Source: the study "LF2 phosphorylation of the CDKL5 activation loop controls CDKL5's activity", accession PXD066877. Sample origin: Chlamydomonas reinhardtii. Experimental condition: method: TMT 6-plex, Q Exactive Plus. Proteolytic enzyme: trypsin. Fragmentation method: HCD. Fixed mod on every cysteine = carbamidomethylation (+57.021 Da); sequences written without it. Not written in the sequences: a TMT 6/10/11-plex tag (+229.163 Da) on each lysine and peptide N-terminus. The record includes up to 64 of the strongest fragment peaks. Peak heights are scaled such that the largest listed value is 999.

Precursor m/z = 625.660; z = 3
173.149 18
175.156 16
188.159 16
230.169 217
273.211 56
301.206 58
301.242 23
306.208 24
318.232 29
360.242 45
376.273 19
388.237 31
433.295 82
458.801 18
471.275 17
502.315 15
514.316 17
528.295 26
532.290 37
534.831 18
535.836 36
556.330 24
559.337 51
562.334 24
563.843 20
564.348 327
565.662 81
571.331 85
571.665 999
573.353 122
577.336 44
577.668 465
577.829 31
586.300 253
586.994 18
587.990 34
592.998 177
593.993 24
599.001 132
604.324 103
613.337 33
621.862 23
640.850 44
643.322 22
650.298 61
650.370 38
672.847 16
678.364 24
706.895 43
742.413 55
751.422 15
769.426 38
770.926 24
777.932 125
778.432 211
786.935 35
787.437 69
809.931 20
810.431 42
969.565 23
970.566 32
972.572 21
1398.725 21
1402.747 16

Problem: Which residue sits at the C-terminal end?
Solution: It is lysine (K).

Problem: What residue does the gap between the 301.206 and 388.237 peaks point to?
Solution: The residue matching the gap of 87.031 is serine (S), residue mass 87.032.

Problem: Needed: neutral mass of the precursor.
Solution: M = (m/z − 1.00728) × 3 = 1873.958 Da.

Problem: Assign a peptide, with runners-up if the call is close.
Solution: ASM(+15.99)DGPGKGS(+79.97)GK
ID confidence: 99%

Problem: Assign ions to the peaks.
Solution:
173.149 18 unknown
175.156 16 unknown
188.159 16 unknown
230.169 217 tag ion
273.211 56 a1
301.206 58 b1
301.242 23 unknown
306.208 24 unknown
318.232 29 unknown
360.242 45 a2
376.273 19 y1
388.237 31 b2
433.295 82 y2
458.801 18 y5-H3PO4 2+
471.275 17 b3-CH4SO
502.315 15 y3-H3PO4
514.316 17 unknown
528.295 26 unknown
532.290 37 unknown
534.831 18 unknown
535.836 36 y7-H3PO4 2+
556.330 24 unknown
559.337 51 y4-H3PO4
562.334 24 unknown
563.843 20 unknown
564.348 327 y8-H3PO4 2+
565.662 81 unknown
571.331 85 unknown
571.665 999 unknown
573.353 122 unknown
577.336 44 unknown
577.668 465 unknown
577.829 31 unknown
586.300 253 b4-CH4SO
586.994 18 unknown
587.990 34 unknown
592.998 177 parent-H3PO4 3+
593.993 24 unknown
599.001 132 unknown
604.324 103 y8-H2O 2+
613.337 33 y8 2+
621.862 23 y9-H3PO4 2+
640.850 44 unknown
643.322 22 b5-CH4SO
650.298 61 b4
650.370 38 unknown
672.847 16 b10-H3PO4 2+
678.364 24 unknown
706.895 43 unknown
742.413 55 unknown
751.422 15 unknown
769.426 38 unknown
770.926 24 unknown
777.932 125 unknown
778.432 211 unknown
786.935 35 unknown
787.437 69 unknown
809.931 20 unknown
810.431 42 unknown
969.565 23 unknown
970.566 32 unknown
972.572 21 unknown
1398.725 21 unknown
1402.747 16 unknown

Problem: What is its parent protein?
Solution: PAS domain-containing protein (CHLRE_17g708000v5, A0A2K3CPE2), residues 2095 to 2106.

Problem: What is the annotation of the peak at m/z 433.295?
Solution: The ion y2 gives the peak at m/z 433.295; it corresponds to the last 2 residues (GK), charge 1+.

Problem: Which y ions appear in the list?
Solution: y1, y2 and y8.

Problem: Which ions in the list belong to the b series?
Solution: b1, b2 and b4.